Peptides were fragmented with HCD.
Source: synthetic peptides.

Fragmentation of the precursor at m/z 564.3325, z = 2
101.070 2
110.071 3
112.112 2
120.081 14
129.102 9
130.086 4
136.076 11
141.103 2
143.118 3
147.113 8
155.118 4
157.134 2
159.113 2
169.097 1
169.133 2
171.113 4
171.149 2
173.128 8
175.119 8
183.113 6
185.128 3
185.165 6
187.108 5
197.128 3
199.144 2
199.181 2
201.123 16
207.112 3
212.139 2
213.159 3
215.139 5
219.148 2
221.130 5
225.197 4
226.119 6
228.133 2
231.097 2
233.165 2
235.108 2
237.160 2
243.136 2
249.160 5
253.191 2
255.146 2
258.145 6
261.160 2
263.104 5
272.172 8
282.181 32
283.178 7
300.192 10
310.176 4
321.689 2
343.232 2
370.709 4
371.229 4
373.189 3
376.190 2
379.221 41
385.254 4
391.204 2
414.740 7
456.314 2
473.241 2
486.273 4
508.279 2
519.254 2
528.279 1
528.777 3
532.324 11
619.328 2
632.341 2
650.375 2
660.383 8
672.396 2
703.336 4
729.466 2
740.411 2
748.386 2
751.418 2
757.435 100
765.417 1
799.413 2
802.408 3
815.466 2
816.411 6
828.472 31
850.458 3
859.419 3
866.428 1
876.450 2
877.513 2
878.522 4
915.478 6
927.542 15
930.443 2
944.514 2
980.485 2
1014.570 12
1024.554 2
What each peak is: y1 +R at 175.119; y2 +P at 272.172; y3 +L at 385.254; y4 +F at 532.324; y5 +Q at 660.383; y6 +P at 757.435; y6^2+ at 379.221; y7 +A at 828.472; y7^2+ at 414.740; y8 +V at 927.542; y9 +S at 1014.570; b2 +LS at 201.123; b3 +V at 300.192; b4 +A at 371.229; y2-NH3 at 255.146; y6-NH3 at 740.411; y6-NH3^2+ at 370.709; b2-H2O at 183.113; b3-H2O at 282.181; a2 at 173.128; a4 at 343.232; internal-AP-CO at 141.103; internal-VA-CO at 143.118; internal-SV-CO at 159.113; internal-AP at 169.097; internal-VA at 171.113; internal-SV at 187.108; internal-PQ at 226.119; internal-FL-CO at 233.165; internal-SVA at 258.145; internal-FL at 261.160; internal-PQF at 373.189; internal-PQFL at 486.273; imm(Q) at 101.070; imm(F) at 120.081
Proposed sequence: LSVAPQFLPR
Probability: 99%
Molecular formula: C53H86N14O13
Calculated mass: 1126.6499 Da
Precursor mass error: +0.5 ppm
Backbone bonds with an ion: 9 of 9